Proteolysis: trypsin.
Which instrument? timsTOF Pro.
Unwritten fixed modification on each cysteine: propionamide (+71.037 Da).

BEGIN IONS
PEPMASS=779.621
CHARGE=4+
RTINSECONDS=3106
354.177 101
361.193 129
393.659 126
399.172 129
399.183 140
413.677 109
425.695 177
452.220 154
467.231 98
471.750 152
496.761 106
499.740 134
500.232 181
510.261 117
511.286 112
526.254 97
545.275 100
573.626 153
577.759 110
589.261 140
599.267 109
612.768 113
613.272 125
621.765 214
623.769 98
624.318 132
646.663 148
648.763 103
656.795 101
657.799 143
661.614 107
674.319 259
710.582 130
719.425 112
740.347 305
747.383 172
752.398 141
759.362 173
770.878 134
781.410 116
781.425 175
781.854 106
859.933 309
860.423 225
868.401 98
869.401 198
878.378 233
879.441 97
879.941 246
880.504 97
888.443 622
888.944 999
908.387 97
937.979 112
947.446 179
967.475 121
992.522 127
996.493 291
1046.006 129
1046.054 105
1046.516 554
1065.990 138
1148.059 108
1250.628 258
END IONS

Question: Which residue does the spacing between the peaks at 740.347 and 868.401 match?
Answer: The gap amounts to 128.054; the matching residue is glutamine (Q) at residue mass 128.059.

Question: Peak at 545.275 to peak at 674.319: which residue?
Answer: Gap: 129.044 | Match: glutamate (E) | Residue mass: 129.043

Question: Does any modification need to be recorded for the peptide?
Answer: Yes, report oxidation on M6.

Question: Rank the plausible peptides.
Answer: CKLEEM[Oxidation]GFTDVGPENKPVSVQETYEAK (prob. 99%)

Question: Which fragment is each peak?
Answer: y4 = 510.261, int. PVSVQ = 511.286, b4 = 545.275, y15^3+ = 573.626, b5 = 674.319, y6 = 740.347, y15^2+ = 859.933, y7 = 868.401, b23^3+ = 869.401, b7 = 878.378, y16-H2O^2+ = 879.441, y16-NH3^2+ = 879.941, y16^2+ = 888.443, y16^2+ 13C = 888.944, y17^2+ = 937.979, y8 = 967.475, y19^2+ = 1046.006, b19-H2O^2+ = 1065.990, y21^2+ = 1148.059, y11 = 1250.628

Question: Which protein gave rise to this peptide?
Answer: Septin-10 (SEPTIN10, Q9P0V9), residues 325 to 351.

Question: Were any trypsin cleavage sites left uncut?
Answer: 1: after K2.